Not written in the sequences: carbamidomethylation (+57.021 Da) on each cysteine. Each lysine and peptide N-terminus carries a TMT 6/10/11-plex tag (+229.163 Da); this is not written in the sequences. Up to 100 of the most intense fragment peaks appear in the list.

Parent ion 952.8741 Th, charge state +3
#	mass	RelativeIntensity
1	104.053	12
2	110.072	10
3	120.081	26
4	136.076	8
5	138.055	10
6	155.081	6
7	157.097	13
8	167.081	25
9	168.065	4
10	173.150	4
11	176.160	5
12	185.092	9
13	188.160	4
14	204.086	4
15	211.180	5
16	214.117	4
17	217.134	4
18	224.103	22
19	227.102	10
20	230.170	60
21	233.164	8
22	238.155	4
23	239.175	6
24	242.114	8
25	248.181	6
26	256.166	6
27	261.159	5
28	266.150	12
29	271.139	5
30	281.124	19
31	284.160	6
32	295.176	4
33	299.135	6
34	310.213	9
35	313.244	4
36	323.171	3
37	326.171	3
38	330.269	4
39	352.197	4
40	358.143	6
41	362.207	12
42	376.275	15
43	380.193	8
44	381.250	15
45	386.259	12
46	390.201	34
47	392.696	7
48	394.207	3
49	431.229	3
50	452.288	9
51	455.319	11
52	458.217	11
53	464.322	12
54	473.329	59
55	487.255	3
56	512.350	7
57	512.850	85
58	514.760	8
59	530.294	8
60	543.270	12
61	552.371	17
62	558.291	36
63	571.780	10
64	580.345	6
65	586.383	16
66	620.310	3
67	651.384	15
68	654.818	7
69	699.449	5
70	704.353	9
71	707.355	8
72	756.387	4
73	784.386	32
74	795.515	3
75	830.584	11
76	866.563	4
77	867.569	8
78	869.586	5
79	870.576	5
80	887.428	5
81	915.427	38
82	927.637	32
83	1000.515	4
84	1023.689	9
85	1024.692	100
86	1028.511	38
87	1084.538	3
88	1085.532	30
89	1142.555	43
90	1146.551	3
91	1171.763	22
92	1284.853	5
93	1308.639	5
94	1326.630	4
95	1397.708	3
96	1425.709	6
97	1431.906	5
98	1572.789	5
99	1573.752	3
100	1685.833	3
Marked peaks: y1+ at 376.275; y2+ at 473.329; y3+ at 830.584; y4+ at 927.637; y4++ at 464.322; y5+ at 1024.692; y5++ at 512.850; y6+ at 1171.763; y6++ at 586.383; y7+ at 1284.853; y8+ at 1431.906; b1+ at 390.201; b2+ at 487.255; b3+ at 558.291; b5+ at 784.386; b6+ at 915.427; b7+ at 1028.511; b8+ at 1085.532; b9+ at 1142.555; b11+ at 1326.630; b12+ at 1425.709; b13+ at 1572.789; y2-H2O+ at 455.319; b11-H2O+ at 1308.639; a1+ at 362.207; a3+ at 530.294; a5+ at 756.387; a6+ at 887.428; a7+ at 1000.515; a12+ at 1397.708; int. GP at 155.081; int. PS-CO at 157.097; int. PS-H2O at 167.081; int. PS at 185.092; int. GPS-H2O at 224.103; int. PE at 227.102; int. FI-CO at 233.164; int. GPS at 242.114; int. FI at 261.159; int. PAP at 266.150; int. PSV at 284.160; int. GGPS at 299.135; int. PEM at 358.143; int. PSVF at 431.229; int. PPK at 552.371; immonium M at 104.053; immonium F at 120.081; whole tag at 230.170
Plausible peptides:
- CPAPEMLGGPSVFIFPPKPK 0.99
Mods: only the fixed ones | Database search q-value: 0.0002 | Observed mass: 2855.600 Da | Stretches of unproven order: P4-E5, P10-S11

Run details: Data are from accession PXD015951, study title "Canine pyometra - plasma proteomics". The sample derives from Canis lupus familiaris. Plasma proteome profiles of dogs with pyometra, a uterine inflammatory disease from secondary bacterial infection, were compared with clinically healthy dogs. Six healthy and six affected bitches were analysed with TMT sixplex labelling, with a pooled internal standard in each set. Lithium-heparin plasma; BCA, reduction (DTT), alkylation (IAA), acetone precipitation, trypsin digestion; TMT sixplex labelling with pooled internal standard at 126; nanoLC C18 50 cm, 120 min gradient; Q Exactive Plus DDA Top8 positive mode, HCD. Sample conditions: material: blood plasma. Cleaved with trypsin. Instrument | Q Exactive Plus.